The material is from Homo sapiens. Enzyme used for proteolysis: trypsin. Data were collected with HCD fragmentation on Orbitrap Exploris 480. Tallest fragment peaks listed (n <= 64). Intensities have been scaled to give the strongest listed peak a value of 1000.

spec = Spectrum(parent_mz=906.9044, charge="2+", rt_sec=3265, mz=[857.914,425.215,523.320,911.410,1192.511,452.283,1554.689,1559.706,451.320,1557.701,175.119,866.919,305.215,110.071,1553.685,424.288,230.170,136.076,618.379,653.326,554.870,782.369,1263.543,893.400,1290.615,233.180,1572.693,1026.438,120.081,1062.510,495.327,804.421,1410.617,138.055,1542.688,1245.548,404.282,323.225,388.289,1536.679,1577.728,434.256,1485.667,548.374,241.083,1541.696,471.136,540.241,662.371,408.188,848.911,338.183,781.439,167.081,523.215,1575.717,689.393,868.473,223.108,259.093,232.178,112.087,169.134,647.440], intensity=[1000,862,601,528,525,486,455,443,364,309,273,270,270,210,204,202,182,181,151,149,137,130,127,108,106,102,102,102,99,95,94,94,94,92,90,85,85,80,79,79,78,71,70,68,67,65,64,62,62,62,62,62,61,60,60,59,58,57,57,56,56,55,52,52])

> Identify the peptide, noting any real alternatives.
{"(+304.21)-FAPS(+79.97)DEELDSYR": 0.99}

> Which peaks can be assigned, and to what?
112.087 imm. R-NH3, 120.081 imm. F, 136.076 imm. Y, 175.119 y(1), 241.083 internal-EE-H2O, 259.093 internal-EE, 305.215 whole tag, 338.183 y(2), 408.188 y(3)-NH3, 424.288 a(1), 425.215 y(3), 452.283 b(1), 495.327 a(2), 523.215 y(4)-NH3, 523.320 b(2), 540.241 y(4), 653.326 y(5), 689.393 b(4)-H3PO4, 782.369 y(6), 804.421 b(5)-H3PO4, 857.914 p-H3PO4²⁺, 893.400 y(7)-H2O, 911.410 y(7), 1026.438 y(8), 1062.510 b(7)-H3PO4, 1192.511 y(10)-H3PO4, 1263.543 y(11)-H3PO4, 1290.615 b(9)-H3PO4

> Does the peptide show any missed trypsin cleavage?
Missed cleavages: none.

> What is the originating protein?
Sperm-associated antigen 7 (SPAG7, O75391), residues 111 to 122.

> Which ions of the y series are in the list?
y1, y2, y3, y4, y5, y6, y7 and y8.

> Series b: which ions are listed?
b1 and b2.